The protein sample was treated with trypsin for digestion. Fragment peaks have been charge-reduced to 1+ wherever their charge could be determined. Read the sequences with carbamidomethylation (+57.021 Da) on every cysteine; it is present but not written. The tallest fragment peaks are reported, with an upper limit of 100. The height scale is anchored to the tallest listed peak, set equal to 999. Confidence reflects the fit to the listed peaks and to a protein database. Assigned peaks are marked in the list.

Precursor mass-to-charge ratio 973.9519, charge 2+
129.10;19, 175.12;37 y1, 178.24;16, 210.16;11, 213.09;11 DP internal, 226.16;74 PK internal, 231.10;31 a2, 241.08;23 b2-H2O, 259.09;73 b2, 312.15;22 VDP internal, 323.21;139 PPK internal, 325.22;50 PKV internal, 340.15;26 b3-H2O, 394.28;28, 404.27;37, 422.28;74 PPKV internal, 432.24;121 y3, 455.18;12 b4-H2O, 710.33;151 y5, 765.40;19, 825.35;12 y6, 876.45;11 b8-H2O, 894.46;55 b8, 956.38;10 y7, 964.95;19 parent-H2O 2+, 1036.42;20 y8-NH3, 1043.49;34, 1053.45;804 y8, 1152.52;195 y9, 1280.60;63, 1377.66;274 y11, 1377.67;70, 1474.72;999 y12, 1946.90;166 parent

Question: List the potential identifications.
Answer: EEVDPPKVPMDYDWAR (confidence 99%)

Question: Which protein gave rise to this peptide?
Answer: ATP-citrate synthase (LOC113505697, A0A7E5WTZ2, Trichoplusia ni), residues 803 to 818.

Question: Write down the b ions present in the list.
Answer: b2 and b8.

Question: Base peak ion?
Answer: It is y12 at m/z 1474.72: the last 12 residues (PPKVPMDYDWAR), charge 1+.